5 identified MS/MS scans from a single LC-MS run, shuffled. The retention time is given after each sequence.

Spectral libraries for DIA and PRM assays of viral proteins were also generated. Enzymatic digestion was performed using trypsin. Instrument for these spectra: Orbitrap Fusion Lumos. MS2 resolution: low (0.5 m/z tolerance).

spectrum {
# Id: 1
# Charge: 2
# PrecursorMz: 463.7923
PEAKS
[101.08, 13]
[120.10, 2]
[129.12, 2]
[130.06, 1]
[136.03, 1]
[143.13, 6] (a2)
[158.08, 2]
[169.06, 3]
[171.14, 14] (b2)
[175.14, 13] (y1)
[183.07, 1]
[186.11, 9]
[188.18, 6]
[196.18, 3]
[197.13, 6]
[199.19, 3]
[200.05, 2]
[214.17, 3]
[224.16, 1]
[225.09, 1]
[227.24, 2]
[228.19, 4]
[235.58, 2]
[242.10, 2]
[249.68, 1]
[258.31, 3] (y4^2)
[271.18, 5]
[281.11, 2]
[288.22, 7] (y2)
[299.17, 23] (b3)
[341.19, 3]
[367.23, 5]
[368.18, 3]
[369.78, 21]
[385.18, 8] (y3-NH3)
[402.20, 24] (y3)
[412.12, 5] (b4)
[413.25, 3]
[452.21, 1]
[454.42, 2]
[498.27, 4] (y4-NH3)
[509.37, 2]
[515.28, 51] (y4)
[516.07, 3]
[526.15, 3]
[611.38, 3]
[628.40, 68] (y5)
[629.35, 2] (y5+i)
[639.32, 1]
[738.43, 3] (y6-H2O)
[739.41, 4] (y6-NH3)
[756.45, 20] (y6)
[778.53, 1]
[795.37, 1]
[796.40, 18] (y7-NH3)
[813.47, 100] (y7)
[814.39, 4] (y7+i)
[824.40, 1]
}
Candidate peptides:
1. IGQLINLR 0.99
RT: 9.8 min

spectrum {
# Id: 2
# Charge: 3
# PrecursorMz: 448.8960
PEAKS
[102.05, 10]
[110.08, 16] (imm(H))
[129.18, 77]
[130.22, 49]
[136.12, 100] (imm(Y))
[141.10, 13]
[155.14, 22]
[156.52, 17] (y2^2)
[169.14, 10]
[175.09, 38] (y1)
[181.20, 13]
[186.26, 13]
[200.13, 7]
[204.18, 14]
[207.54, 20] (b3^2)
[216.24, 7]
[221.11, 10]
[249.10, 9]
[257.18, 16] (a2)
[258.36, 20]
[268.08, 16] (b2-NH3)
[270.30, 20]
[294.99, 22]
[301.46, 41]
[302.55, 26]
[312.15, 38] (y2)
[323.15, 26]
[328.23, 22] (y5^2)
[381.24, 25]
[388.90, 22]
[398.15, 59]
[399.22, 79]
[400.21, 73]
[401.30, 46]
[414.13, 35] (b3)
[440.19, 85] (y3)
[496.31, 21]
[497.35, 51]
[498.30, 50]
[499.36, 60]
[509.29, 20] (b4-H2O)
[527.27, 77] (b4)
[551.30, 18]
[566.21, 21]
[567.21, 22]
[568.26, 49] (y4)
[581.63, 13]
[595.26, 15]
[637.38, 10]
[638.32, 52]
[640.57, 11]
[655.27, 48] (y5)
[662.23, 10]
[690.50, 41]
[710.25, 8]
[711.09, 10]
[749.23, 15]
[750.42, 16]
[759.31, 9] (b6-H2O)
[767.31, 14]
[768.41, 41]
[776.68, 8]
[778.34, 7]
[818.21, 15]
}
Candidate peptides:
1. QRELYSQQHR 0.99
RT: 2.3 min

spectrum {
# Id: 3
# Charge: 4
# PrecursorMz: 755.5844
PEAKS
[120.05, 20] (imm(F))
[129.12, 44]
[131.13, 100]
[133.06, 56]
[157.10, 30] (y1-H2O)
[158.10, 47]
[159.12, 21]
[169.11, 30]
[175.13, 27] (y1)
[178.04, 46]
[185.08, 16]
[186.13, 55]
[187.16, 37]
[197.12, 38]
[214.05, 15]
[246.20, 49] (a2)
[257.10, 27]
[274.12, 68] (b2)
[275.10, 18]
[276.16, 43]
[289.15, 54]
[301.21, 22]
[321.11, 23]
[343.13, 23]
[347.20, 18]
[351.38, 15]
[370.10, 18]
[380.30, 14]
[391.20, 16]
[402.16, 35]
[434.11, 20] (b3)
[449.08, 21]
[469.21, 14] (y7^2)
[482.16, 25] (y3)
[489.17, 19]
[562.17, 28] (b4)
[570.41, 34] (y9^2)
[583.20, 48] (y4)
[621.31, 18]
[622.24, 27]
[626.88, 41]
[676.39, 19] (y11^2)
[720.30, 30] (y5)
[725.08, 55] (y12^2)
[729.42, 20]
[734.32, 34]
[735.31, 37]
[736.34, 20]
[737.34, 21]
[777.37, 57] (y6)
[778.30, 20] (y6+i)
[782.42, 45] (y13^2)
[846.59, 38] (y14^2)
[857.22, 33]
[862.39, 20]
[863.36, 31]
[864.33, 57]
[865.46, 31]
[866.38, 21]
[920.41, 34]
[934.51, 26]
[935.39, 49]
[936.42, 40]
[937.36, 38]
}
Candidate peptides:
1. LC[Carbamidomethyl]C[Carbamidomethyl]QLC[Carbamidomethyl]C[Carbamidomethyl]SVFKDPVITTC[Carbamidomethyl]GHTFC[Carbamidomethyl]R 0.99
RT: 10.7 min

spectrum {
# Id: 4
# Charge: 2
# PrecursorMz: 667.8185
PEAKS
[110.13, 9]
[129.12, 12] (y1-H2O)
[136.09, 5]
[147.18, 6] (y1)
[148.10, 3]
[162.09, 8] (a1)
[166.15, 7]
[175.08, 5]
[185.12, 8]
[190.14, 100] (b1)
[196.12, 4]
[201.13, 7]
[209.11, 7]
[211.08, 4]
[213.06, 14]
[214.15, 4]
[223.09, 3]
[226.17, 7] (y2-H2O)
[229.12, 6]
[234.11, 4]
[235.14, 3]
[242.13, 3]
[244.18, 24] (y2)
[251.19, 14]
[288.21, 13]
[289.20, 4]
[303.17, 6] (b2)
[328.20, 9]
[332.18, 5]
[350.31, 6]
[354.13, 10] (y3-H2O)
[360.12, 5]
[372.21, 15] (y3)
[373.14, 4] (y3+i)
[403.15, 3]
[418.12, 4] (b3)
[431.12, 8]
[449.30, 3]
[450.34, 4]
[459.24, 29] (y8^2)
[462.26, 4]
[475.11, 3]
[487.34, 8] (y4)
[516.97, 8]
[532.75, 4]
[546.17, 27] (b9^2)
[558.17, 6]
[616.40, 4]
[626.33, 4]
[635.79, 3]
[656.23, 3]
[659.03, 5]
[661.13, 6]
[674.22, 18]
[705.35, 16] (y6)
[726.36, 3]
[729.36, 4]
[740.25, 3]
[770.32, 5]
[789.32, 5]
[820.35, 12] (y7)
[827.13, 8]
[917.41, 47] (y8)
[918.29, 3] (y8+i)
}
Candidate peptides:
1. [Acetyl]-M[Oxidation]IDPDFADKPK 0.99
RT: 9.5 min

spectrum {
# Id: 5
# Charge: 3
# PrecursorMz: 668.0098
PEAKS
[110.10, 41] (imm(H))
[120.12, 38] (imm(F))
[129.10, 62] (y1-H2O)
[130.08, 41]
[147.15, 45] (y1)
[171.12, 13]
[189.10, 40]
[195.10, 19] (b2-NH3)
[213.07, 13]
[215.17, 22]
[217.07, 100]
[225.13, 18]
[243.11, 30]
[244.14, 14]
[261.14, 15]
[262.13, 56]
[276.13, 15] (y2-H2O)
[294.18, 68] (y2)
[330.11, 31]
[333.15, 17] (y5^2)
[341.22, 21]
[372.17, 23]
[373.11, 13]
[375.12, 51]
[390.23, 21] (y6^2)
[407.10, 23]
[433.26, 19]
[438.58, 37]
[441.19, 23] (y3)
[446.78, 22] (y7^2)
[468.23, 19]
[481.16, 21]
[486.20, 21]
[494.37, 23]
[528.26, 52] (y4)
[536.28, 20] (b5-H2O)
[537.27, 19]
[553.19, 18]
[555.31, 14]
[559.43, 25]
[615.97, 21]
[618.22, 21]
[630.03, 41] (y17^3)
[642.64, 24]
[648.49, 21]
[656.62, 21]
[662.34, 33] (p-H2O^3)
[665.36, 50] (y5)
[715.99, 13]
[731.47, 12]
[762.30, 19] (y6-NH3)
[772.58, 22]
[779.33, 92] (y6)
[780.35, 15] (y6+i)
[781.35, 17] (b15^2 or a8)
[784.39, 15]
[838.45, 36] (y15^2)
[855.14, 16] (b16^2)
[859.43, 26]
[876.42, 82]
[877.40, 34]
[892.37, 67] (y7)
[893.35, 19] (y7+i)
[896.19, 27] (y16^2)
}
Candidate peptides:
1. NPDARPSASTLLNHSFFK 0.99
RT: 9.6 min